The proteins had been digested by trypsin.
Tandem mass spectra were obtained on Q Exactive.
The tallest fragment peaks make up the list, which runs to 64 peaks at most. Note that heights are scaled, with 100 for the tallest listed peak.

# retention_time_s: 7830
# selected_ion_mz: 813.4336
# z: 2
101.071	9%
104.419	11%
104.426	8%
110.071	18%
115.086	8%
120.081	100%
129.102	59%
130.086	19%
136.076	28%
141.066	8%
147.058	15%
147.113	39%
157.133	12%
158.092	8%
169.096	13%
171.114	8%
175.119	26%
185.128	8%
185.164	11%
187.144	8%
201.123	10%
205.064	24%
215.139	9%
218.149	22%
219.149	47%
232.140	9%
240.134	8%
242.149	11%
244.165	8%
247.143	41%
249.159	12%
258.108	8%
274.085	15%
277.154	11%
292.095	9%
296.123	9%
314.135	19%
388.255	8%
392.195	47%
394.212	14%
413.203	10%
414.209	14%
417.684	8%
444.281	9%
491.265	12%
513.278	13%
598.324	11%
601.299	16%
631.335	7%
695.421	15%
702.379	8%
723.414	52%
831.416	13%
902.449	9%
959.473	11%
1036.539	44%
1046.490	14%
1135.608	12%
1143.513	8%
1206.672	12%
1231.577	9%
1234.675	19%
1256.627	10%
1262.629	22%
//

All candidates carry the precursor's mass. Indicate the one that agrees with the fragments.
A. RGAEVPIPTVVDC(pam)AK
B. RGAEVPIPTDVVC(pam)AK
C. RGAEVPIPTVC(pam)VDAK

B
Count the b and y ions that match: 7 for A, 10 for B and 5 for C.

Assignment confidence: 0.90
Fragment matches: 129.102 -> y1-H2O, 130.086 -> y1-NH3, 147.113 -> y1, 201.123 -> y2-NH3, 218.149 -> y2, 258.108 -> internal GAE, 296.123 -> internal PTD-H2O, 314.135 -> internal PTD, 392.195 -> y3, 413.203 -> internal PTDV, 414.209 -> b4, 491.265 -> y4, 513.278 -> b5, 598.324 -> y11-NH3²⁺, 695.421 -> a7, 723.414 -> b7, 1036.539 -> b10, 1135.608 -> b11, 1234.675 -> b12